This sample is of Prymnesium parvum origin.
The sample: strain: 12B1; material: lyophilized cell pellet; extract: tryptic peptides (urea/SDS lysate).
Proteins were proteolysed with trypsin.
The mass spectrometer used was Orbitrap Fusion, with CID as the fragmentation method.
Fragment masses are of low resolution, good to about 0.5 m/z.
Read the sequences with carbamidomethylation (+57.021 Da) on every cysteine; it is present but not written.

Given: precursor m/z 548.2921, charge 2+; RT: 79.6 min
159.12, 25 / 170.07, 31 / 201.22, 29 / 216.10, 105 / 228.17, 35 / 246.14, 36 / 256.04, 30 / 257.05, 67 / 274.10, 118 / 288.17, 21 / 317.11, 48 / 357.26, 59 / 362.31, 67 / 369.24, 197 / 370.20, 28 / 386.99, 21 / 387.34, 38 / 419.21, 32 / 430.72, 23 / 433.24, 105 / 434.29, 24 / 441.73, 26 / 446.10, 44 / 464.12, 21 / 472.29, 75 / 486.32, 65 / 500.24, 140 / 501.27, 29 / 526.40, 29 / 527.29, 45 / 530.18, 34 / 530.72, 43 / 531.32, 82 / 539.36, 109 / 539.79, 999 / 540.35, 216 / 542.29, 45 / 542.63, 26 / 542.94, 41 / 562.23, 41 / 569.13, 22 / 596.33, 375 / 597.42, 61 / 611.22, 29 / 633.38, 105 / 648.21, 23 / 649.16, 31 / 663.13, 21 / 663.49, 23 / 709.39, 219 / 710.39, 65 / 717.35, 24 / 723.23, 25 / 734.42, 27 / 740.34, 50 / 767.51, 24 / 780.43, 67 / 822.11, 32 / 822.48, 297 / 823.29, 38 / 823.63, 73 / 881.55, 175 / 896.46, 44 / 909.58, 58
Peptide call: WSLIYASQK (prob. 99%)
Mods: none | Molecular formula: C52H78N12O14 | Calculated mass: 1094.5760 Da | Precursor error: -5.8 ppm | Share of listed intensity explained: 59% | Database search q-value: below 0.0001 | Source protein: Ribosomal eL28/Mak16 domain-containing protein (AB1Y20_001962, A0AB34J9N1) | Location: 129-137 | Residues whose order the peaks leave open: S7-K9
Annotated peaks:
159.12, 25 [n/a] / 170.07, 31 [n/a] / 201.22, 29 [n/a] / 216.10, 105 [n/a] / 228.17, 35 [n/a] / 246.14, 36 [a2] / 256.04, 30 [b2-H2O] / 257.05, 67 [n/a] / 274.10, 118 [b2] / 288.17, 21 [n/a] / 317.11, 48 [n/a] / 357.26, 59 [n/a] / 362.31, 67 [y3] / 369.24, 197 [b3-H2O] / 370.20, 28 [n/a] / 386.99, 21 [n/a] / 387.34, 38 [b3] / 419.21, 32 [n/a] / 430.72, 23 [n/a] / 433.24, 105 [y4] / 434.29, 24 [y4 isotope] / 441.73, 26 [n/a] / 446.10, 44 [n/a] / 464.12, 21 [n/a] / 472.29, 75 [a4] / 486.32, 65 [n/a] / 500.24, 140 [b4] / 501.27, 29 [b4 isotope] / 526.40, 29 [n/a] / 527.29, 45 [n/a] / 530.18, 34 [n/a] / 530.72, 43 [n/a] / 531.32, 82 [n/a] / 539.36, 109 [n/a] / 539.79, 999 [prec-H2O++] / 540.35, 216 [n/a] / 542.29, 45 [n/a] / 542.63, 26 [n/a] / 542.94, 41 [n/a] / 562.23, 41 [n/a] / 569.13, 22 [n/a] / 596.33, 375 [y5] / 597.42, 61 [y5 isotope] / 611.22, 29 [n/a] / 633.38, 105 [n/a] / 648.21, 23 [n/a] / 649.16, 31 [n/a] / 663.13, 21 [n/a] / 663.49, 23 [b5] / 709.39, 219 [y6] / 710.39, 65 [y6 isotope] / 717.35, 24 [n/a] / 723.23, 25 [n/a] / 734.42, 27 [b6] / 740.34, 50 [n/a] / 767.51, 24 [n/a] / 780.43, 67 [n/a] / 822.11, 32 [n/a] / 822.48, 297 [y7] / 823.29, 38 [y7 isotope] / 823.63, 73 [n/a] / 881.55, 175 [n/a] / 896.46, 44 [n/a] / 909.58, 58 [y8]